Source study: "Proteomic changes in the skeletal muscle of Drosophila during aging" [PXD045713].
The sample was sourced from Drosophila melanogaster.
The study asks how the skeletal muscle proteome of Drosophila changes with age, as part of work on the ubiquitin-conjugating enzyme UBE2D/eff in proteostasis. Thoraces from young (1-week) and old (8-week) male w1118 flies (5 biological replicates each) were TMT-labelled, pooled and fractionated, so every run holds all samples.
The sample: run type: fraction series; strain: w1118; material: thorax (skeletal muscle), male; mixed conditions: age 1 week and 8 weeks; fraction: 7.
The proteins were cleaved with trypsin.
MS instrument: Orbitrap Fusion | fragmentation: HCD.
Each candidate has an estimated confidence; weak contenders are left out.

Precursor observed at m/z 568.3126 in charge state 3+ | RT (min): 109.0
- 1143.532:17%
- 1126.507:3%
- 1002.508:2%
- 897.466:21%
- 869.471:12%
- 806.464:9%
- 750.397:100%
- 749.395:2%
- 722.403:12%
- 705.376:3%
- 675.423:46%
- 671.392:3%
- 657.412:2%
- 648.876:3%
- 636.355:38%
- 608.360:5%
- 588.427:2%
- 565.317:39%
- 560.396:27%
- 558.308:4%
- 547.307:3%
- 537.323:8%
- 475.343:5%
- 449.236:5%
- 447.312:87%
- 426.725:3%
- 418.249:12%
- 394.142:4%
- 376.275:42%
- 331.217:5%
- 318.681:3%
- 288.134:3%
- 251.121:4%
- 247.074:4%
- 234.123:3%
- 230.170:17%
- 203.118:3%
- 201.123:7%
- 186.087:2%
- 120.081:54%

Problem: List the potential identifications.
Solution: (+229.16)-TSFANFMDIAK(+229.16) [99%]

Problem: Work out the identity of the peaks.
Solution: 120.081 imm(F), 186.087 internal AN, 230.170 intact tag, 247.074 internal MD, 331.217 b1, 376.275 y1, 394.142 internal FMD, 418.249 b2, 447.312 y2, 537.323 a3, 547.307 b3-H2O, 560.396 y3, 565.317 b3, 608.360 a4, 636.355 b4, 657.412 y4-H2O, 675.423 y4, 722.403 a5, 750.397 b5, 806.464 y5, 869.471 a6, 897.466 b6, 1126.507 b8-NH3, 1143.532 b8

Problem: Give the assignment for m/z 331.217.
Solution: The signal at m/z 331.217 is annotated b1: the first residue (T), charge 1+.

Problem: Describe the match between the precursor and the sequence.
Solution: Compared with the calculated m/z (568.3128), the error amounts to -0.4 ppm.

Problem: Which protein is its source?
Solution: Eukaryotic translation initiation factor 2 subunit 2 (eIF2beta, P41375), residues 196 to 206.

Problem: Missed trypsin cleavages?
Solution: None present.